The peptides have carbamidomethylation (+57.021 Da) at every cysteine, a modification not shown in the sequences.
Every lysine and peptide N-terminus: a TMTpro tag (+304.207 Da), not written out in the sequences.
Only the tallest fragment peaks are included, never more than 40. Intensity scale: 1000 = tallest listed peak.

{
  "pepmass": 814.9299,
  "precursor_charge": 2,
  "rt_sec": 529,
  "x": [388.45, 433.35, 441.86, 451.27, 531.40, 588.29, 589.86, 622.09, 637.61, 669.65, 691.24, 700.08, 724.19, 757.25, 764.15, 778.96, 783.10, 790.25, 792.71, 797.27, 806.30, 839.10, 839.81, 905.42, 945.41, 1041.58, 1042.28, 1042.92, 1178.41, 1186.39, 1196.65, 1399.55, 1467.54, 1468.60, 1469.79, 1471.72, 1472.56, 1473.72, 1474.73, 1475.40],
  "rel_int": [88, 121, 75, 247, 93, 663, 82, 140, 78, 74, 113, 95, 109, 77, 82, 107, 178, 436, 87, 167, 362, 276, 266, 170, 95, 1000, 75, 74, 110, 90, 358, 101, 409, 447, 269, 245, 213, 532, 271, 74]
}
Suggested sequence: QYQDSDHK, probability 0.98
PTMs: only the fixed ones
Calculated monoisotopic mass: 1627.8451 Da
Precursor mass error: +0.1 ppm
Bonds covered: 5 of 7
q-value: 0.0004
Observed mass: 1627.845 Da
Matched peaks: y(1) 451.27 | y(2) 588.29 | y(4) 790.25 | y(5) 905.42 | y(7) 1196.65 | b(3) 724.19 | b(6) 1041.58 | b(7) 1178.41 | b(1) or y(1)-H2O 433.35 | b(7)^2 or y(7)-H2O^2 589.86 | p-H2O^2 806.30

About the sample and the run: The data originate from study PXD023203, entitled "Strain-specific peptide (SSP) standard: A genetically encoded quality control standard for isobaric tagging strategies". Species: Mus musculus. The sample: material: liver; mixed channels: liver from 8 mouse strains (129S1/SvImJ, A/J, C57BL/6J, CAST/EiJ, NOD/ShiLtJ, NZO/HlLtJ, PWK/PhJ, WSB/EiJ). The proteins had been digested by trypsin. Data were collected with CID fragmentation on Orbitrap Eclipse. Fragments were measured at unit resolution, so match them within 0.5 m/z.